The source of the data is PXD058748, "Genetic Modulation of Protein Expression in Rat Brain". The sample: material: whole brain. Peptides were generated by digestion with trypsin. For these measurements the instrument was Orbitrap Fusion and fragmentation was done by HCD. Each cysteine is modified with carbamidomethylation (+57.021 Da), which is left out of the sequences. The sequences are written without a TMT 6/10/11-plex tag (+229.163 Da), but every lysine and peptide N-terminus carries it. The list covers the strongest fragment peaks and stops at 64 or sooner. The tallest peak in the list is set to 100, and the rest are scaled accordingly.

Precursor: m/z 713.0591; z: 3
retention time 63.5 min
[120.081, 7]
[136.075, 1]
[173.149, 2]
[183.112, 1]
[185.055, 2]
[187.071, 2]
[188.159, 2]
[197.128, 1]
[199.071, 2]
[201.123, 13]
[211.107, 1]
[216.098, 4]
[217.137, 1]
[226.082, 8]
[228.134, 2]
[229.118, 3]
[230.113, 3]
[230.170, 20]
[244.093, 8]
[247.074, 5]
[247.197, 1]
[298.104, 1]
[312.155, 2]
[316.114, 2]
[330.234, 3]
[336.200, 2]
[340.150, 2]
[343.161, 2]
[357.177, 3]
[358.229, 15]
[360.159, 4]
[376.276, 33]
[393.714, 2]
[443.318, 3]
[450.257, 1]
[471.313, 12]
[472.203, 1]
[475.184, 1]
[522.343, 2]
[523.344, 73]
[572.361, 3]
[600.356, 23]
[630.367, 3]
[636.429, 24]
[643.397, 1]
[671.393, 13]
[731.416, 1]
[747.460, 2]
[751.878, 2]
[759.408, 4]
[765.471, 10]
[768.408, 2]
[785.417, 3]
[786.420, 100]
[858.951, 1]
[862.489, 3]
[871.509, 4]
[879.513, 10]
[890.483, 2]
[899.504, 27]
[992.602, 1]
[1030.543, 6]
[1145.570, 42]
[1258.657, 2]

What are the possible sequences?
QLEADIMDINEIFK, probability 0.99

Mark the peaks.
120.081 -> F immonium | 187.071 -> int(AD) | 201.123 -> int(DI-CO) | 216.098 -> int(NE-CO) | 226.082 -> int(NE-H2O) | 228.134 -> int(IN) | 229.118 -> int(DI) | 230.170 -> tag ion | 244.093 -> int(NE) | 247.074 -> int(MD) | 298.104 -> int(EAD-H2O) | 316.114 -> int(EAD) | 330.234 -> a1 | 343.161 -> int(DIN) | 357.177 -> int(INE) | 358.229 -> b1 | 360.159 -> int(DIM) | 376.276 -> y1 | 443.318 -> a2 | 471.313 -> b2 | 472.203 -> int(DINE) | 475.184 -> int(DIMD) | 523.344 -> y2 | 572.361 -> a3 | 600.356 -> b3 | 636.429 -> y3 | 643.397 -> a4 | 671.393 -> b4 | 747.460 -> y4-H2O | 765.471 -> y4 | 768.408 -> b5-H2O | 786.420 -> b5 | 862.489 -> y5-NH3 | 871.509 -> a6 | 879.513 -> y5 | 899.504 -> b6 | 992.602 -> y6 | 1030.543 -> b7 | 1145.570 -> b8 | 1258.657 -> b9